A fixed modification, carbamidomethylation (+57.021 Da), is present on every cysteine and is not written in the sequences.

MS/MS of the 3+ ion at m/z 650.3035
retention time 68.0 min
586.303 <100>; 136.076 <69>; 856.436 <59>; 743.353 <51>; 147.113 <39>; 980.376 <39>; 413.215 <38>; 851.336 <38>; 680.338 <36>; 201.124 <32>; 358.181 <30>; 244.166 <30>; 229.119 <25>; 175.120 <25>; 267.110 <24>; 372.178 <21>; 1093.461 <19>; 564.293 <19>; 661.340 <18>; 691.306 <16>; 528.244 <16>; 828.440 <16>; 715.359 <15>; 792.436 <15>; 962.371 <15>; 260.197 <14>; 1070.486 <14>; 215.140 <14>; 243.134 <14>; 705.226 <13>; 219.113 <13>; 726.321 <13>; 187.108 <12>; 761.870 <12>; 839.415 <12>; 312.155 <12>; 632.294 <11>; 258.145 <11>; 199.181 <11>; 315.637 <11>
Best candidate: NM[Oxidation]DRPIIIECYDHEK
Certainty: almost certain
Mass error: +3.5 ppm; Share of listed intensity explained: 57%; Backbone bonds with an ion: 10 of 14; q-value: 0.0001; Observed mass: 1947.889 Da; Order not shown by the fragments: N1-R4, H13-E14
Peaks accounted for:
ion	m/z
Y immonium	136.076
y1	147.113
internal IE-CO	215.140
internal IE	243.134
y2-H2O	258.145
b4++	267.110
b5++	315.637
b6++	372.178
y3	413.215
y4	528.244
y5	691.306
a6	715.359
b6-NH3	726.321
b6	743.353
b7-CH4SO	792.436
a7	828.440
b7-NH3	839.415
y6	851.336
b7	856.436
y7-H2O	962.371
y7	980.376
y8	1093.461

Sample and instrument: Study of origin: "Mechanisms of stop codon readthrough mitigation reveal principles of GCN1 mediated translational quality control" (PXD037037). Species listed for the study: Caenorhabditis elegans and Homo sapiens. Peptides were produced with trypsin as the protease. How were the spectra acquired? On Q Exactive HF, using HCD.